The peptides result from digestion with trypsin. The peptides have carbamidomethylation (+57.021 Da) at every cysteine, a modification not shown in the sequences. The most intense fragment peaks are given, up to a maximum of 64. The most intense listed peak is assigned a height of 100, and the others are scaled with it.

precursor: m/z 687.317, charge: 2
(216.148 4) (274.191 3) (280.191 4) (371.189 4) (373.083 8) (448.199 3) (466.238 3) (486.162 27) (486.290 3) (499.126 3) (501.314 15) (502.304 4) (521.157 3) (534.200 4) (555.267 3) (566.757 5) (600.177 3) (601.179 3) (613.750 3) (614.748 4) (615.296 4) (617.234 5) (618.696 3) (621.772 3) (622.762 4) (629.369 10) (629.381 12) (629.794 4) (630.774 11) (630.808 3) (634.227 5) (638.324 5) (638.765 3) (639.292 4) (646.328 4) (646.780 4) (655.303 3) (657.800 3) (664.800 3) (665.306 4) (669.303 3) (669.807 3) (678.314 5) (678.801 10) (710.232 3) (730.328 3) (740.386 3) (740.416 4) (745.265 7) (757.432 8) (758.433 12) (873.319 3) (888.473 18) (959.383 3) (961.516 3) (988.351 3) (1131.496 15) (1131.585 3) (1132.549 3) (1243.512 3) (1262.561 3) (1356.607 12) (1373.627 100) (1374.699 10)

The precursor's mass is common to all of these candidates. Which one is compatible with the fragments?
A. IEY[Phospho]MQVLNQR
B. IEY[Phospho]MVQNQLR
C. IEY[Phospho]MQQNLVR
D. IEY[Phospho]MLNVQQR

Option C. The b and y ions that match come to 7 for A, 5 for B, 10 for C and 5 for D.

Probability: 0.99
Peaks accounted for: 274.191 y2 | 486.162 b3 | 501.314 y4 | 621.772 y9-H2O++ | 629.369 y5 | 630.774 y9++ | 638.324 precursor-H3PO4++ | 678.314 precursor-H2O++ | 678.801 precursor-NH3++ | 740.416 y6-NH3 | 745.265 b5 | 757.432 y6 | 873.319 b6 | 888.473 y7 | 1131.496 y8 | 1243.512 y9-NH3 | 1373.627 precursor